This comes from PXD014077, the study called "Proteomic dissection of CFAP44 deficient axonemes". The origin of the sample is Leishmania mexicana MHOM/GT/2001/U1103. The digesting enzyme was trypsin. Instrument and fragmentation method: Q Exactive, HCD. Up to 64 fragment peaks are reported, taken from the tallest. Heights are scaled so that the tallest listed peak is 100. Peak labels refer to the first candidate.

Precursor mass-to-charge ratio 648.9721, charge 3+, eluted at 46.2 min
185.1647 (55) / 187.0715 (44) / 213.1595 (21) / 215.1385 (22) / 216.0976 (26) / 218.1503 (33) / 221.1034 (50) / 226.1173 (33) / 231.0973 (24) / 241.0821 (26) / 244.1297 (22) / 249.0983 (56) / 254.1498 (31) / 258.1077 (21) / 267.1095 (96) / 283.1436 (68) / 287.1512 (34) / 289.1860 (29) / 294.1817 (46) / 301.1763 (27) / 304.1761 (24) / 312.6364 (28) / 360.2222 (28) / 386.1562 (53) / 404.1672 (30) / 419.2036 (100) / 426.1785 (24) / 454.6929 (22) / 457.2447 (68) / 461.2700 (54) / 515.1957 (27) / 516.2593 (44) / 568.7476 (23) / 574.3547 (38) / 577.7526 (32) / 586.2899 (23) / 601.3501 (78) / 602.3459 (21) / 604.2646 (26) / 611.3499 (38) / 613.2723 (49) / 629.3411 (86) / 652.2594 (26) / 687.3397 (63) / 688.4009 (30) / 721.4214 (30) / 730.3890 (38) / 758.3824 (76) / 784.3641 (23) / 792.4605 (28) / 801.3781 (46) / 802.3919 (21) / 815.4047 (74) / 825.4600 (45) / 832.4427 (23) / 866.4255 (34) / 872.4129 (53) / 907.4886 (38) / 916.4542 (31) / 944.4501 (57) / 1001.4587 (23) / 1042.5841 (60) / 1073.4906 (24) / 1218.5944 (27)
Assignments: y2 +FK 294.1817, y3 +Y 457.2447, y4 +E 586.2899, y5 +T 687.3397, y6 +N 801.3781, y7 +A 872.4129, y8 +E 1001.4587, b2 +FR 304.1761, b3 +D 419.2036, b4 +P 516.2593, b5 +I 629.3411, b6 +E 758.3824, b7 +G 815.4047, b8 +E 944.4501, b9 +E 1073.4906, b2-17 287.1512, a5 601.3501, a6 730.3890, a8 916.4542
Peptide: FRDPIEGEEANTEYFK
Conf.: very strong, 99%
PTMs: none
Calculated mass: 1943.8901 Da
Precursor mass error: +2.2 ppm
Intensity explained: 39%
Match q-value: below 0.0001
Neutral mass: 1943.894 Da